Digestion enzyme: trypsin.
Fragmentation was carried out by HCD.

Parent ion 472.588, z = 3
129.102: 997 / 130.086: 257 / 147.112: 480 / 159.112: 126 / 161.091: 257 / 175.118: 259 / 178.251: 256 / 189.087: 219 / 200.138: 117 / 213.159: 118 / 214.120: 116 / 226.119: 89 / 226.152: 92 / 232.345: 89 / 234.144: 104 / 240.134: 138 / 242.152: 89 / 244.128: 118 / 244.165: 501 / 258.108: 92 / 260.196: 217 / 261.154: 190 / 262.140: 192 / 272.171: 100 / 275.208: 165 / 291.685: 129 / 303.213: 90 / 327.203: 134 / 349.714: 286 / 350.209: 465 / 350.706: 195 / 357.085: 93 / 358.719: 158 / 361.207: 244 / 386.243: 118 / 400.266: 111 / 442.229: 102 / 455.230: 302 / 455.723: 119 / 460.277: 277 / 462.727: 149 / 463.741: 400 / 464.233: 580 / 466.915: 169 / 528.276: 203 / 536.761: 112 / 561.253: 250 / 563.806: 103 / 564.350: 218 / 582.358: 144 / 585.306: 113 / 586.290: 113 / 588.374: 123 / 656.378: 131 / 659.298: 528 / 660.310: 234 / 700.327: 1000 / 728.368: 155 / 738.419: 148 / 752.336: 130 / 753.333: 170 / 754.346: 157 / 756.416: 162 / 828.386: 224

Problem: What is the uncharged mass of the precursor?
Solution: Evaluating 3 × (m/z − 1.00728) gives 1414.742 Da.

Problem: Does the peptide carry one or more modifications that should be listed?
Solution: No, none.

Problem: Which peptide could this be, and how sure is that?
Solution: AERVEDQKVVDK
Match probability: 0.99
Close rivals: -

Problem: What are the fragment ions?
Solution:
147.11	y1+
262.14	y2+
361.21	y3+
460.28	y4+
588.37	y5+
358.72	y6++
585.31	b5+
700.33	b6+
828.39	b7+
528.28	b9++
129.10	y1-H2O+
130.09	y1-NH3+
244.13	y2-H2O+
349.71	y6-H2O++
350.21	y6-NH3++
466.92	prec-NH3+++

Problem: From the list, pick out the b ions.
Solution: b5, b6, b7 and b9.

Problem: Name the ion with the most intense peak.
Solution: For m/z 700.327, the assignment is b6+: the first 6 residues (AERVED), charge 1+.

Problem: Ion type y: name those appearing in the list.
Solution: y1, y2, y3, y4, y5 and y6.

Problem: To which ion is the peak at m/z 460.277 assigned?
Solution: m/z 460.277 is identified as y4+, representing the last 4 residues (VVDK), charge 1+.